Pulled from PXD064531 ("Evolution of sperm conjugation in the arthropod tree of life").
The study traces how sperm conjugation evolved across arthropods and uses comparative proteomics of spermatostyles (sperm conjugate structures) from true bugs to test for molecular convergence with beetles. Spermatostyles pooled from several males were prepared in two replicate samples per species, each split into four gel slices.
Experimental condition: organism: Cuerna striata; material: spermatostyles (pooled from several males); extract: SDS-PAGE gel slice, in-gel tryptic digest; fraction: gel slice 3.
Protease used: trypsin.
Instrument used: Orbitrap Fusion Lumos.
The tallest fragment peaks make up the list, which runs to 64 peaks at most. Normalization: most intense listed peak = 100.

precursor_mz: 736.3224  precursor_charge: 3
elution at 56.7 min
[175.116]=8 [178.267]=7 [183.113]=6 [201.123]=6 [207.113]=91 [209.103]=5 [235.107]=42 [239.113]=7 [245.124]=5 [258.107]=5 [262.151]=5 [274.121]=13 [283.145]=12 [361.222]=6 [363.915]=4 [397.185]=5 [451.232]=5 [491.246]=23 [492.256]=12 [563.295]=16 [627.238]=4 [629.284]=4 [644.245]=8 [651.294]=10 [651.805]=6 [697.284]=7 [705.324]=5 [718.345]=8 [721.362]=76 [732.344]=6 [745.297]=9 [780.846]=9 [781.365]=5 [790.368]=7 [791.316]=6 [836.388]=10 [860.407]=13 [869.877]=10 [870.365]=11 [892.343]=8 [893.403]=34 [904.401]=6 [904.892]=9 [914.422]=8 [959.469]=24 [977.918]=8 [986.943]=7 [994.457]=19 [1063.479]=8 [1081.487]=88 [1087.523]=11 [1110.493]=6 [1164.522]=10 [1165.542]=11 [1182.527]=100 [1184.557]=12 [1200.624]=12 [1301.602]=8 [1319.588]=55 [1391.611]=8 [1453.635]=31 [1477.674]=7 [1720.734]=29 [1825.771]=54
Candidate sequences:
* AYFSC(+57.02)TSAHTSTGDGTAMVSR (0.99)
PTMs: carbamidomethylation on C5; Mass error: +1.6 ppm; Backbone bonds with an ion: 16 of 20; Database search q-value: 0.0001; Neutral mass: 2205.945 Da; Order taken from the database: A1-Y2, C5-T6, S7-A8, G15-T16
Fragment assignments:
1182.527 y12
207.113 a2
1081.487 y11
721.362 y7
1319.588 y13
1825.771 y18
235.107 b2
893.403 y9
1720.734 y17-H2O
994.457 y10
563.295 y5
492.256 y4
1164.522 y12-H2O
869.877 y17²⁺
651.294 y13-H2O²⁺
836.388 y8
780.846 y16-H2O²⁺
904.892 y18-NH3²⁺
977.918 y19-H2O²⁺
1063.479 y11-H2O
175.116 y1
1301.602 y13-H2O
1477.674 y15
239.113 internal HT
986.943 y19²⁺
904.401 y18-H2O²⁺
361.222 y3
245.124 y2-NH3
262.151 y2
209.103 internal AH